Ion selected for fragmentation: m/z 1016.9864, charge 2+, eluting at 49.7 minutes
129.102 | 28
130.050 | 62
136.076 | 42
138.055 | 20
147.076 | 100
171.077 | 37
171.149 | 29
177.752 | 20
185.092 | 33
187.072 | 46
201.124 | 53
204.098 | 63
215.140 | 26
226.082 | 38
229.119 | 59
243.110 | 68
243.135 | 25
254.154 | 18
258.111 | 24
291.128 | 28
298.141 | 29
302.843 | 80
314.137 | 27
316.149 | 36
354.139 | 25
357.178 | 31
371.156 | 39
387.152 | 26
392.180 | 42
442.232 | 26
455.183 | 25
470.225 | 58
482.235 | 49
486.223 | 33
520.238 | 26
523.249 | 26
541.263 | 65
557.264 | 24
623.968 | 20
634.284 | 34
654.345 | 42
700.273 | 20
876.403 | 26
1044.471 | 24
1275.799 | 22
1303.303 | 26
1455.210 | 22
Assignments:
- 147.08: y1
- 204.10: y2
- 291.13: y3
- 392.18: y4
- 520.24: y5
- 634.28: y6
- 876.40: y8
- 229.12: b2
- 316.15: b3
- 1044.47: b11
- 130.05: y1-NH3
- 187.07: y2-NH3
- 298.14: b3-H2O
- 486.22: b5-H2O
- 201.12: a2
- 314.14: internal PSE
- 357.18: internal IEN
- 371.16: internal PSEG
- 470.23: internal PSEGV
- 541.26: internal PSEGVA
Peptide matches:
#1 VESTSPSEGVAIIENQTSGQ [0.99]
Mods: none; Formula: C83H137N23O36; Theoretical neutral mass: 2031.9597 Da; Error: -0.7 ppm; Matched intensity: 51%; Bonds covered: 10 of 19; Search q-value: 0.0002; Cleavage: one end was not made by the enzyme; Order not shown by the fragments: V1-E2, T4-A11, I13-E14

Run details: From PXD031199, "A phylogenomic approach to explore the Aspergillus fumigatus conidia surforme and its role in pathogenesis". Conditions of this sample: material: conidial surface peptides (trypsin shaving); medium: potato dextrose agar. Proteins were proteolysed with trypsin. Acquisition was done on Q Exactive HF.